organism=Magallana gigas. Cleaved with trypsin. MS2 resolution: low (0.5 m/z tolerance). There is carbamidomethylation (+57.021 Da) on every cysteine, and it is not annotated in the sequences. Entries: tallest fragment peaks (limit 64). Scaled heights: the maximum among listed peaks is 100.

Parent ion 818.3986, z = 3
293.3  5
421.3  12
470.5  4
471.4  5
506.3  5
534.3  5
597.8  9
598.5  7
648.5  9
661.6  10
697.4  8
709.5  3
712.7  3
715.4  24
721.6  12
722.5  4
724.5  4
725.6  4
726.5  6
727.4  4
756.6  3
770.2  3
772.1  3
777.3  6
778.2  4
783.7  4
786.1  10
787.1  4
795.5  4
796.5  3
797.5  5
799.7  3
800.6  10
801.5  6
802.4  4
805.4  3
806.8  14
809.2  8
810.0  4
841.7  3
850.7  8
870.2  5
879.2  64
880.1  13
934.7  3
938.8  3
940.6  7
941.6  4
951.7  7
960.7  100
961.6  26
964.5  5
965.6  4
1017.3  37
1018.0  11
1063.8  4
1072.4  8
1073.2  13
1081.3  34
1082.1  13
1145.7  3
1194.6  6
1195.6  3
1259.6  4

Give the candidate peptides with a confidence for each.
YEQIYGEQFTPCQLLLDHAK
Certainty: 0.99
Other candidates: none

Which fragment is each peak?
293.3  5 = b2+
421.3  12 = b3+
470.5  4 = none
471.4  5 = none
506.3  5 = none
534.3  5 = b4+
597.8  9 = y10++
598.5  7 = none
648.5  9 = y11++
661.6  10 = none
697.4  8 = b5+
709.5  3 = none
712.7  3 = none
715.4  24 = none
721.6  12 = none
722.5  4 = none
724.5  4 = none
725.6  4 = none
726.5  6 = none
727.4  4 = none
756.6  3 = none
770.2  3 = none
772.1  3 = none
777.3  6 = none
778.2  4 = none
783.7  4 = none
786.1  10 = y13++
787.1  4 = none
795.5  4 = none
796.5  3 = none
797.5  5 = none
799.7  3 = none
800.6  10 = none
801.5  6 = none
802.4  4 = none
805.4  3 = none
806.8  14 = none
809.2  8 = none
810.0  4 = none
841.7  3 = none
850.7  8 = y14++
870.2  5 = none
879.2  64 = y15++
880.1  13 = none
934.7  3 = none
938.8  3 = none
940.6  7 = none
941.6  4 = none
951.7  7 = none
960.7  100 = y16++
961.6  26 = none
964.5  5 = none
965.6  4 = none
1017.3  37 = y17++
1018.0  11 = none
1063.8  4 = none
1072.4  8 = none
1073.2  13 = none
1081.3  34 = y18++
1082.1  13 = none
1145.7  3 = none
1194.6  6 = y10+
1195.6  3 = y10+ iso1
1259.6  4 = b10+

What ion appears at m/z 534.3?
mz=534.3; ion=b4+; description=the first 4 residues (YEQI), charge 1+

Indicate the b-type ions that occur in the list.
b2, b3, b4, b5 and b10.

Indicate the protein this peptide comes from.
Trifunctional enzyme subunit alpha, mitochondrial (CGI_10023439, K1QSX8), residues 2114 to 2133 (other genes whose proteins hold it: 5).